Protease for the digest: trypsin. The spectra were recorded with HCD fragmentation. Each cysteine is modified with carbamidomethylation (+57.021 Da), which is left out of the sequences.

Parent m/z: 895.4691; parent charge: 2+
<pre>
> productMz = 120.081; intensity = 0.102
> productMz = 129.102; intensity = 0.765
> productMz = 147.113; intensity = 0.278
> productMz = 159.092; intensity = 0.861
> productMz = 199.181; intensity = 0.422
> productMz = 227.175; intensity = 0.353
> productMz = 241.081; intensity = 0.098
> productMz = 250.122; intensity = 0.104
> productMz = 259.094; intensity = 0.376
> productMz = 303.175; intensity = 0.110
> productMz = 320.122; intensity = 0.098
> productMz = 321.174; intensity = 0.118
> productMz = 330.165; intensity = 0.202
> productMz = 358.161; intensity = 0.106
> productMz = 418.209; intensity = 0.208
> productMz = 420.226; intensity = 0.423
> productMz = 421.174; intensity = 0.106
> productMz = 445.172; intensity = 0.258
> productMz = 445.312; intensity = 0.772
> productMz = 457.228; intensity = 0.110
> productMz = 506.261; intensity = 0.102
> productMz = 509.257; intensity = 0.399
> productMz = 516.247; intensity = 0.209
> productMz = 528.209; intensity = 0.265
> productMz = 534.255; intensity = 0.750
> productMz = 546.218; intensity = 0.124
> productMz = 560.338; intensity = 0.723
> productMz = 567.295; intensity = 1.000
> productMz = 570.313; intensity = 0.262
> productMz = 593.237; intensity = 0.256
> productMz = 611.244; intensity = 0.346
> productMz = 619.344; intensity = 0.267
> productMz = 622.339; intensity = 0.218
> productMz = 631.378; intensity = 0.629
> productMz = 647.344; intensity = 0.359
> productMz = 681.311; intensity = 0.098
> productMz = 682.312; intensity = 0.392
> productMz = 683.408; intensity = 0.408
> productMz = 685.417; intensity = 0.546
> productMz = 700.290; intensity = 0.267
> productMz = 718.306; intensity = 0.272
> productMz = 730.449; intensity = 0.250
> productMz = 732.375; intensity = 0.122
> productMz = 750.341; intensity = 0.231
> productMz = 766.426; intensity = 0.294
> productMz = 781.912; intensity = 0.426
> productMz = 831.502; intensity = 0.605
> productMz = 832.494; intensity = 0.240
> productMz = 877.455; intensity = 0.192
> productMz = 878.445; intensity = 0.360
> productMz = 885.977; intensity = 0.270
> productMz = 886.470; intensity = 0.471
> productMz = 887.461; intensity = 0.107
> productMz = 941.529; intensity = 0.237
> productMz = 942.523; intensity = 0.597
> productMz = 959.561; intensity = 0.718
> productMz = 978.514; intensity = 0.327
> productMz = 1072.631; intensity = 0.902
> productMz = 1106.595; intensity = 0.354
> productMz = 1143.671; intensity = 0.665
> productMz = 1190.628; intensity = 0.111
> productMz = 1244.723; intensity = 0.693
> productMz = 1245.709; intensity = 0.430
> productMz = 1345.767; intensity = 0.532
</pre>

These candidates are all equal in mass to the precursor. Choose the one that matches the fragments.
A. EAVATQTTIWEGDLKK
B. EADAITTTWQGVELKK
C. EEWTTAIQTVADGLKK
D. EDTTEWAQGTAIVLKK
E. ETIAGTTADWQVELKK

C, which is EEWTTAIQTVADGLKK. Matched b and y ions by option: 3 for A, 1 for B, 16 for C, 1 for D and 1 for E.

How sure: confident, 99%
What each peak is:
ion	m/z
y1-H2O	129.102
y1	147.113
imm. W	159.092
b2-H2O	241.081
b2	259.094
b3	445.172
y4	445.312
b4-H2O	528.209
b4	546.218
y5	560.338
y6	631.378
b6-H2O	700.290
b6	718.306
y7	730.449
y14++	766.426
y8	831.502
precursor-H2O++	886.470
y9-H2O	941.529
y9-NH3	942.523
y9	959.561
y10	1072.631
y11	1143.671
y12	1244.723
y13	1345.767